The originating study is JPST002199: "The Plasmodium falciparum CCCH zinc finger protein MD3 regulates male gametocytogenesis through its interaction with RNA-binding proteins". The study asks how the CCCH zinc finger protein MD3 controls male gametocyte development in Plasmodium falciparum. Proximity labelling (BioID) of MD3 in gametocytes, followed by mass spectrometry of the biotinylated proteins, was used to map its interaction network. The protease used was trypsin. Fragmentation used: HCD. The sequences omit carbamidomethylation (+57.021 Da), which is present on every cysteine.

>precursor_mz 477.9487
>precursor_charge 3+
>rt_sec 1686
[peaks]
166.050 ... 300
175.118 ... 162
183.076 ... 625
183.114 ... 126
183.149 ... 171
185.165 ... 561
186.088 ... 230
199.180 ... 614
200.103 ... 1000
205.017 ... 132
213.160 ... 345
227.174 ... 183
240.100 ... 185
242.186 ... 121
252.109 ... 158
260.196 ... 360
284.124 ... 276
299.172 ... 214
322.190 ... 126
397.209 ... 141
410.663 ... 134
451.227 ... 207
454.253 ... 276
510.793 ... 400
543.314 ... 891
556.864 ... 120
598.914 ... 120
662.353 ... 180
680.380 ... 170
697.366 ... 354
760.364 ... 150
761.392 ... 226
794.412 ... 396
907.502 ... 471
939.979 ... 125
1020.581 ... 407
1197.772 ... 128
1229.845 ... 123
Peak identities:
mz,ion
260.196,y2
543.314,y5
680.380,y6
794.412,y7
907.502,y8
454.253,y8^2+
1020.581,y9
510.793,y9^2+
200.103,b2
299.172,b3
242.186,y2-H2O
662.353,y6-H2O
183.076,b2-NH3
185.165,int VI-CO
199.180,int II-CO
213.160,int VI
227.174,int II
252.109,int NH
284.124,int PGE
397.209,int PGEI
Candidates: {"AQVIILNHPGEIK": "near certain, 99%"}
Modified residues: none
Precursor error: -0.2 ppm
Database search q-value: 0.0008
Precursor neutral mass: 1430.824 Da